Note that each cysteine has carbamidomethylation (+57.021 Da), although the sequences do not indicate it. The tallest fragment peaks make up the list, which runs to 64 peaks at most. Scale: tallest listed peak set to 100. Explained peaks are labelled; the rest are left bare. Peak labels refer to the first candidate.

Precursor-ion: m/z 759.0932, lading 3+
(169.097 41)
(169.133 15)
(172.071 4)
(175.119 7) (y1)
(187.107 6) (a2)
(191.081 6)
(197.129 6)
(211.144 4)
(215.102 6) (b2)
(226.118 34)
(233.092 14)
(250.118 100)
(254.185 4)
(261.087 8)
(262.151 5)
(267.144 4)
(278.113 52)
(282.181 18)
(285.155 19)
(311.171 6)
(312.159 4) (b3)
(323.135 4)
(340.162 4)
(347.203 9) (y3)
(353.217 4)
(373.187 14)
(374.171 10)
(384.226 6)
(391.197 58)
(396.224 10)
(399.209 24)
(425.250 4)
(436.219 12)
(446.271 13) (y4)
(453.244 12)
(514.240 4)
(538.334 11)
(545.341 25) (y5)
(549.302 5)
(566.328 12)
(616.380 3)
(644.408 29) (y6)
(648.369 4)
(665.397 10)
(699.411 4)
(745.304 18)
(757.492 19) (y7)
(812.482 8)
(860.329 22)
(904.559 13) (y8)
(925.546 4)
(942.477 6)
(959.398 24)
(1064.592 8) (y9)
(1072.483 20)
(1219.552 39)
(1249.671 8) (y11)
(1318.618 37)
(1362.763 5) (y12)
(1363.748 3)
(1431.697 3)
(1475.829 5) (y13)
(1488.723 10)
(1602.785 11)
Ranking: {"VDPVNFKLLGQCFLVVVATR": "very high, 99%"}
Molecular formula: C105H171N27O27S; Calculated mass: 2274.2558 Da; Mass error: +0.8 ppm; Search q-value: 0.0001; Order not shown by the fragments: V1-D2, V4-K7, G10-Q11, A18-T19

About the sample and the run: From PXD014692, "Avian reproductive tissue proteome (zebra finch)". The origin of the sample is Taeniopygia guttata. The sample: run type: fraction series; extract: RIPA buffer protein extract, SDS-PAGE in-gel tryptic digest. The protease here was trypsin. Fragmentation: HCD; instrument: Q Exactive.